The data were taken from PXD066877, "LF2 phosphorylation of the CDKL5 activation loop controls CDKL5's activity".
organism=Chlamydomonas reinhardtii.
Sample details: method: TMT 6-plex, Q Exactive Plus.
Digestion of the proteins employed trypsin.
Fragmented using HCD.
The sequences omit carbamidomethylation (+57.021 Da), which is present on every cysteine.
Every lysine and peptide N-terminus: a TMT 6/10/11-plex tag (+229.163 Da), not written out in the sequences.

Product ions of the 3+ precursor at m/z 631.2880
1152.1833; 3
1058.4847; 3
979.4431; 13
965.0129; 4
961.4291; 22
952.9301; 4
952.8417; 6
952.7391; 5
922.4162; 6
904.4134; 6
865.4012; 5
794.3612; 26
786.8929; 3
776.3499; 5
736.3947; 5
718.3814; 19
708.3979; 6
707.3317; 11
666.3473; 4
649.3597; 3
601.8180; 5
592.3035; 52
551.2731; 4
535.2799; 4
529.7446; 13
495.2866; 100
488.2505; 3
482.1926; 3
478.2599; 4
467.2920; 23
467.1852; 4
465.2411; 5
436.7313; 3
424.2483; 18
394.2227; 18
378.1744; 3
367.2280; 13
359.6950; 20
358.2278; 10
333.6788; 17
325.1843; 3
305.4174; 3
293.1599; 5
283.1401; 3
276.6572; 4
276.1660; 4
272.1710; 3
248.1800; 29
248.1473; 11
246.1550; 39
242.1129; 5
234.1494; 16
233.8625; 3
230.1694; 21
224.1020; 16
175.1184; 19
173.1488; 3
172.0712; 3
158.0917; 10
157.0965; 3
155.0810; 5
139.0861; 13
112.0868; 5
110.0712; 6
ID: HGAPGS[+79.9663]PGGASDGGTTTR - 99%
Modified residues: phosphorylation on S6 | Calculated monoisotopic mass: 1890.8424 Da | Error: -0.1 ppm | Bond coverage: 14 of 17 | Organism: Chlamydomonas reinhardtii | Order not shown by the fragments: P4-G5, S6-P7
What each peak is: imm. H = 110.0712; imm. R-NH3 = 112.0868; int(PG) = 155.0810; y1-NH3 = 158.0917; y1 = 175.1184; intact tag = 230.1694; b3²⁺ = 248.1473; y2 = 276.1660; int(GAPG) = 283.1401; b5²⁺ = 325.1843; b6-H3PO4²⁺ = 359.6950; b1 = 367.2280; b2 = 424.2483; b8-H3PO4²⁺ = 436.7313; b9-H3PO4²⁺ = 465.2411; a3 = 467.2920; y4 = 478.2599; b3 = 495.2866; y12-H2O²⁺ = 529.7446; y5 = 535.2799; y6 = 592.3035; b5 = 649.3597; y7 = 707.3317; b6-H3PO4 = 718.3814; y8-H2O = 776.3499; y8 = 794.3612; y9 = 865.4012; y10-H2O = 904.4134; y10 = 922.4162; y11-H2O = 961.4291; y11 = 979.4431; y12-H2O = 1058.4847